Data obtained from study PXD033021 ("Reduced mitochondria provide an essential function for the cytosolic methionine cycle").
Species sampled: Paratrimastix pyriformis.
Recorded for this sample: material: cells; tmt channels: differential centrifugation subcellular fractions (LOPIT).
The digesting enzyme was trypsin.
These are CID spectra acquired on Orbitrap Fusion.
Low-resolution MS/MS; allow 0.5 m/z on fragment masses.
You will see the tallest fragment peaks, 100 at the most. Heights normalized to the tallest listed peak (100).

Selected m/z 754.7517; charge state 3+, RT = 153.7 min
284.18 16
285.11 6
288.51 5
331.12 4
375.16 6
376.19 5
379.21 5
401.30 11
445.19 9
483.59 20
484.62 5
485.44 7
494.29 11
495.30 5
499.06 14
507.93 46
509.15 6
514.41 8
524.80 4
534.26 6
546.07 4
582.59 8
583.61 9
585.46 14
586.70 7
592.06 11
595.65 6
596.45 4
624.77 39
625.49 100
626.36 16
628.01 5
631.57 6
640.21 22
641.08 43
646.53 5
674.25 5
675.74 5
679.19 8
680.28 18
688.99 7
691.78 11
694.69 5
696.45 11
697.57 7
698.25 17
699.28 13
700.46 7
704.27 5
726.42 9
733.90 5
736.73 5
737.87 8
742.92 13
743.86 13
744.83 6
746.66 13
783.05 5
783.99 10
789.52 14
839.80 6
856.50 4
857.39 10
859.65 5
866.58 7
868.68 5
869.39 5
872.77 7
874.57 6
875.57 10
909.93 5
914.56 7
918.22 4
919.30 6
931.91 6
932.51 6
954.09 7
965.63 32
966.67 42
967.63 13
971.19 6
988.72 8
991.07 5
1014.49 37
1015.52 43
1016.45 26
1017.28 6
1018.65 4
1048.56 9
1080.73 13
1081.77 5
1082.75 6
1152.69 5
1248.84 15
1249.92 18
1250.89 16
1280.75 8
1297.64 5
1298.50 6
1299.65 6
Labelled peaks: 401.30 is y3+ | 514.41 is y4+ | 585.46 is y5+ | 868.68 is y8+ | 965.63 is y9+ | 483.59 is y9++ | 1080.73 is y10+ | 1248.84 is y12+ | 624.77 is y12++ | 783.99 is y15++ | 966.67 is y18++ | 494.29 is b2+ | 696.45 is b4+ | 856.50 is b5+ | 1014.49 is b7+ | 507.93 is b7++ | 592.06 is b9++ | 1297.64 is b10+ | 698.25 is b11++ | 726.42 is b12++ | 495.30 is b2+ isotope | 1081.77 is y10+ isotope
Proposed peptide: (tmt)-TYTTC(cam)GTPADPGLIALILR
Posterior probability: 99%
Runners-up: none found
Molecular formula: C98[13C]4H169N24[15N]O30S
Calculated mass: 2261.2292 Da
Backbone bonds with an ion: 12 of 18
Taxon: Paratrimastix pyriformis